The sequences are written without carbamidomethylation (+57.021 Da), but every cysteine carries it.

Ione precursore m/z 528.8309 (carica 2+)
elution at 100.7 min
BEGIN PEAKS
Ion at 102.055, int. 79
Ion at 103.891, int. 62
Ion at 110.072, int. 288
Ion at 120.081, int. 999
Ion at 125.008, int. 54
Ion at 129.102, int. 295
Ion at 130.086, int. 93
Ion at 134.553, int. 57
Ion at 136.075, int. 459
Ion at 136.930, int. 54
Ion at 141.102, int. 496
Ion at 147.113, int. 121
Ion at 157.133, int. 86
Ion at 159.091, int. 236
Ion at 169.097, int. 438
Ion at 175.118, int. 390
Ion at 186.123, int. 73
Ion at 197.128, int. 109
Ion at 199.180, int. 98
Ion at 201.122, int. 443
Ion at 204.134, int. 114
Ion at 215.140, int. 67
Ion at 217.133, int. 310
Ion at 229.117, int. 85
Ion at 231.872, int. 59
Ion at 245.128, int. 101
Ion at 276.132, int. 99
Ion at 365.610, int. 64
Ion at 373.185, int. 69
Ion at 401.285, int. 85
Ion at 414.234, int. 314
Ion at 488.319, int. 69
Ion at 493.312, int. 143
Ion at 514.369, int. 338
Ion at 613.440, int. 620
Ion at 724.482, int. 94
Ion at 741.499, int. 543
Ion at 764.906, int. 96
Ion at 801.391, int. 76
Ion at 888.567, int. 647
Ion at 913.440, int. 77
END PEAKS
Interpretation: APFQVILLR (99%)
Calculated mass: 1055.6492 Da; Precursor mass error: -1.8 ppm; Bonds covered: 7 of 8; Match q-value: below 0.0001; Source protein: Transmembrane protein 201 (Tmem201, A2A8U2); Organism: Mus musculus; Observed mass: 1055.647 Da
Fragment matches: 175.118: y(1), 401.285: y(3), 514.369: y(4), 613.440: y(5), 741.499: y(6), 888.567: y(7), 493.312: y(8)(2+), 169.097: b(2), 724.482: y(6)-17, 141.102: a(2), 217.133: internal PF-28, 245.128: internal PF, 276.132: internal FQ, 373.185: internal PFQ, 120.081: immonium F

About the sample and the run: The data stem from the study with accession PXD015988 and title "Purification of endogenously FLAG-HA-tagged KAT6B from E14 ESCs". Organism of origin: Mus musculus. Conditions of this sample: strain: E14 embryonic stem cells; material: nuclear extract; genotype: endogenous N-terminal FLAG-HA-tagged Kat6b; treatment: FLAG affinity purification, bait KAT6B; extract: anti-FLAG pull-down eluate, in-gel trypsin digest. Proteolysis was carried out with trypsin. Setup: Orbitrap Fusion Lumos, HCD.